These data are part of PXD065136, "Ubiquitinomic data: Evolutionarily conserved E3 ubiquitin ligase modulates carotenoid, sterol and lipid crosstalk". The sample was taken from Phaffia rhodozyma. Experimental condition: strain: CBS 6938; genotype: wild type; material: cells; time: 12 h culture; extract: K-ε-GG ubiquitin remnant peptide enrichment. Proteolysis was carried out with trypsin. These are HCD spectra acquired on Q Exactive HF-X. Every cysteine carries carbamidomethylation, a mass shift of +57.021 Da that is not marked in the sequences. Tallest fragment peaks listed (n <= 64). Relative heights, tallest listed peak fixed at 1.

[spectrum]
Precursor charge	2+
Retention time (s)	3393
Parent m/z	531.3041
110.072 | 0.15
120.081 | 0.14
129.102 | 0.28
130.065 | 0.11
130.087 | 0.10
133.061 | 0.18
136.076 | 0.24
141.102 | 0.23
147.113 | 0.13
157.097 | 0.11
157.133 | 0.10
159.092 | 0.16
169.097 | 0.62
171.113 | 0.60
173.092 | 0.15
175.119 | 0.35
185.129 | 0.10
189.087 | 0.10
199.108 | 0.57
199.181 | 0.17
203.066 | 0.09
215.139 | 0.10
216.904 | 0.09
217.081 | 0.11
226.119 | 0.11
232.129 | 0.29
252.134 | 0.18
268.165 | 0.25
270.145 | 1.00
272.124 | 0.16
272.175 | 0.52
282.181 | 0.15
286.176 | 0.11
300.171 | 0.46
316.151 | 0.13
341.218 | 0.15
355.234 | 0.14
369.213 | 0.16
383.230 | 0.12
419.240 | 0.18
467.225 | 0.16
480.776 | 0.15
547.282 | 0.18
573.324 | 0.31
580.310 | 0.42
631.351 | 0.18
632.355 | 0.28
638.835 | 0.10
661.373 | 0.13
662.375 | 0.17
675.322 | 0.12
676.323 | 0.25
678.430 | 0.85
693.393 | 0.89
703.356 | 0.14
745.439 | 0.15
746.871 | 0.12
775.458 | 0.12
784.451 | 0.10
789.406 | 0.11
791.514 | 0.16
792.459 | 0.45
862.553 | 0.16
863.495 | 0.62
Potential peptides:
* TPAVIIYER (99%)
Modifications: none
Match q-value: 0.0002
Protein match: PAN2-PAN3 deadenylation complex catalytic subunit PAN2 (PAN2, A0A0F7SK79)
Organism: Phaffia rhodozyma
Measured neutral mass: 1060.594 Da
Explained peaks:
270.145  b3
693.393  y5
863.495  y7
171.113  a2
199.108  b2
792.459  y6
580.310  y4
175.119  y1
268.165  int(PAV)
136.076  Y immonium
252.134  b3-H2O
369.213  b4
467.225  y3
480.776  y8²⁺
341.218  a4